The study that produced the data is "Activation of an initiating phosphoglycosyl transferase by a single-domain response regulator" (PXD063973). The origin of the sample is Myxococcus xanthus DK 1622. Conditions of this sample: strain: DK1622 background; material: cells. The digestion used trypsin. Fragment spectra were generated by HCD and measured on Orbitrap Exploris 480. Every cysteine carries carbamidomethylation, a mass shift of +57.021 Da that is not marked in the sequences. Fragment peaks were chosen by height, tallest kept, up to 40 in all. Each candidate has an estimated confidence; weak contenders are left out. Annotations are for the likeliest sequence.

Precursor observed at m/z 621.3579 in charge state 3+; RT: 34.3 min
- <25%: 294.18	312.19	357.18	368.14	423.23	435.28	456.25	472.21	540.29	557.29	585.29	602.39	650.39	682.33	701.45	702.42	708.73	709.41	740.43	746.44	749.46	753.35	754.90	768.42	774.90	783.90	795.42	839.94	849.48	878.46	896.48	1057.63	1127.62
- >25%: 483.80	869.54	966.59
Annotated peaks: y6 at 602.39; y7 at 701.45; y9 at 869.54; y9^2 at 435.28; y10 at 966.59; y10^2 at 483.80; b3 at 357.18; b4 at 456.25; b5 at 585.29; b6 at 682.33; b7 at 795.42; b8 at 896.48; b8-H2O at 878.46; a5 at 557.29; int(PLT-H2O) at 294.18; int(PLT) at 312.19
Peptide candidates:
* LDQVEPLTPPAVTALVAK, probability 99%
Theoretical neutral mass: 1861.0561 Da | Error: -2.3 ppm | Intensity explained: 71% | Backbone bonds with an ion: 9 of 17 | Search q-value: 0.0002 | From protein: Serine/threonine protein kinase (MXAN_6570, Q1CY31) | Species: Myxococcus xanthus | Observed mass: 1861.052 Da | Peptide ends: one end was not made by the enzyme | Order not fixed by the main ion series: L1-Q3, P10-A11, T13-K18